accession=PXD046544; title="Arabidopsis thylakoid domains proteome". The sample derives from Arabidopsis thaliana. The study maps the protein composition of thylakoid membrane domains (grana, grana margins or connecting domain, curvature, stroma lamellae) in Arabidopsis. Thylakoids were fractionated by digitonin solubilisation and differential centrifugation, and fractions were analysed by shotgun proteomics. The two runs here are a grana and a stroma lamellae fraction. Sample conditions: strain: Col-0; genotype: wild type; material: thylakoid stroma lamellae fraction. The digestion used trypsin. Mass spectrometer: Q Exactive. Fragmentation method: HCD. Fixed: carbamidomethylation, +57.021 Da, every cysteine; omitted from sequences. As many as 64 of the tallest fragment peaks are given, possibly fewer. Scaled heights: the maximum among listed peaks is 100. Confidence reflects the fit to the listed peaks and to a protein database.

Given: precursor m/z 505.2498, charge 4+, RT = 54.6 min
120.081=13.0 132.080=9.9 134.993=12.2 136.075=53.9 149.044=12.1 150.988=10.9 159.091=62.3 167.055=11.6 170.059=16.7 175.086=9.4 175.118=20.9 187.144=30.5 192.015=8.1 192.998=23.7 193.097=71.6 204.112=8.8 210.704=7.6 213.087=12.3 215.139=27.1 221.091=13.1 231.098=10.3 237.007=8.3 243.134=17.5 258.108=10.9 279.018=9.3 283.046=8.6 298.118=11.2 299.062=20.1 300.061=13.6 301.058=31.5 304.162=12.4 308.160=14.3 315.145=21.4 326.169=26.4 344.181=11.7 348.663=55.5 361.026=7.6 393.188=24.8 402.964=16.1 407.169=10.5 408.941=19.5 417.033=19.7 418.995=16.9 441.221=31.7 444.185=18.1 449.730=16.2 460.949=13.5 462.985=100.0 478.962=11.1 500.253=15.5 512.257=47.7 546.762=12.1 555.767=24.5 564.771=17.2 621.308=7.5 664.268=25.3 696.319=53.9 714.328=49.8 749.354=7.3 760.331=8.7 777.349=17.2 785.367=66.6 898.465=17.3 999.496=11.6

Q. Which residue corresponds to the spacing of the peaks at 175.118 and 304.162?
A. The gap is 129.044, which matches glutamate (E), residue mass 129.043.

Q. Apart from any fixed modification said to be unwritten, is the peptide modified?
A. Yes, record oxidation on W12.

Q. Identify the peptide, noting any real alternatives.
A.
1) GYWQELIETLAW[Oxidation]AHER [very likely, 90%]

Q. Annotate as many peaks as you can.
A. immonium Y (136.075); immonium W (159.091); y1 (175.118); int TL-CO (187.144); a2 (193.097); int ET-H2O (213.087); int TL (215.139); b2 (221.091); int ET (231.098); int EL (243.134); int QE (258.108); y2 (304.162); int WQ (315.145); int IET-H2O (326.169); int IET (344.181); y5-H2O++ (348.663); y6++ (393.188); b3 (407.169); y3 (441.221); int WQE (444.185); y7++ (449.730); y8++ (500.253); y4 (512.257); y9-H2O++ (555.767); y9++ (564.771); y10++ (621.308); b5 (664.268); y5-H2O (696.319); y5 (714.328); a6 (749.354); b6-NH3 (760.331); b6 (777.349); y6 (785.367); y7 (898.465); y8 (999.496)

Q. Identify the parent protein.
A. Photosystem I P700 chlorophyll a apoprotein A2 (psaB, P56767), residues 669 to 684; it is shared, with other genes numbering 2.